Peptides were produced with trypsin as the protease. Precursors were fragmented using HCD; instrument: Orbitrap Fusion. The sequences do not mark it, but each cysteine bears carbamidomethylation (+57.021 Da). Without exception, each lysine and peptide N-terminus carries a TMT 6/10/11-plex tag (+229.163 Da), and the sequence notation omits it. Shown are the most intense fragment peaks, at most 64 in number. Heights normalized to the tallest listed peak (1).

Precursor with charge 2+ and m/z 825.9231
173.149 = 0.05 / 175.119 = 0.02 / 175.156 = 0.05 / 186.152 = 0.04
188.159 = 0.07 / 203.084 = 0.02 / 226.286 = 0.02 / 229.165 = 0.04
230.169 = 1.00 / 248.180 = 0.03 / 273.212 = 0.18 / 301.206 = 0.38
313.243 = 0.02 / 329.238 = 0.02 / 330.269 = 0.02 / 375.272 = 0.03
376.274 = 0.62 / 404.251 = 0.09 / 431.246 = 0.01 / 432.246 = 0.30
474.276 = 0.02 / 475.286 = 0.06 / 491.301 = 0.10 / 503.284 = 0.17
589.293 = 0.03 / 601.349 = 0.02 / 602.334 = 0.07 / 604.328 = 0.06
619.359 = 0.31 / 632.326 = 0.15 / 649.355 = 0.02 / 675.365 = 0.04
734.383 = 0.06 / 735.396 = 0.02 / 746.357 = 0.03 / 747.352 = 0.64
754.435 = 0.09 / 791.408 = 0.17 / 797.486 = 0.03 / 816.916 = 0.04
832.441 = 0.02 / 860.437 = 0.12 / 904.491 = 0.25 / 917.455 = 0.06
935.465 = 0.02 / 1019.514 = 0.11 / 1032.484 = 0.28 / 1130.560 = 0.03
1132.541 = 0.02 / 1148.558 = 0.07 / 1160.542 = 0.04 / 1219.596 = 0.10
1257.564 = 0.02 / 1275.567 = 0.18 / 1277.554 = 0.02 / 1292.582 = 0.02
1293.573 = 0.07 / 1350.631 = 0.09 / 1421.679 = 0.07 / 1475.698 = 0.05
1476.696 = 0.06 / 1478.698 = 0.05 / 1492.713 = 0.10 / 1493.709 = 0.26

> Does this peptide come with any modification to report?
Negative.

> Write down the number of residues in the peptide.
Peptide length = 11 residues.

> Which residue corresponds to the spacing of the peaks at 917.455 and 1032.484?
The spacing of 115.029 matches aspartate (D), whose residue mass is 115.027.

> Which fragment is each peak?
y1 = 376.27, y2 = 491.30, y3 = 619.36, y4 = 734.38, y5 = 791.41, y6 = 904.49, y7 = 1019.51, y8 = 1148.56, y9 = 1219.60, y10 = 1350.63, b1 = 301.21, b2 = 432.25, b3 = 503.28, b4 = 632.33, b5 = 747.35, b6 = 860.44, b7 = 917.46, b8 = 1032.48, b9 = 1160.54, b10 = 1275.57, y2-NH3 = 474.28, y3-H2O = 601.35, y3-NH3 = 602.33, b10-H2O = 1257.56, a1 = 273.21, a2 = 404.25, a3 = 475.29, a4 = 604.33, a6 = 832.44, a9 = 1132.54, prec-H2O 2+ = 816.92, int MA = 203.08, tag ion = 230.17

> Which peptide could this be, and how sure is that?
AMAEDLGDQDK
Reliability: 99%

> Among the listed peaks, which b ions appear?
b1, b2, b3, b4, b5, b6, b7, b8, b9 and b10.

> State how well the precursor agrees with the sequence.
The deviation from the calculated m/z of 825.9241 is -1.2 ppm.

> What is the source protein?
RNA polymerase-associated protein RTF1 homolog (RTF1, Q92541), residues 521 to 531.

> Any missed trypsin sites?
The peptide contains none.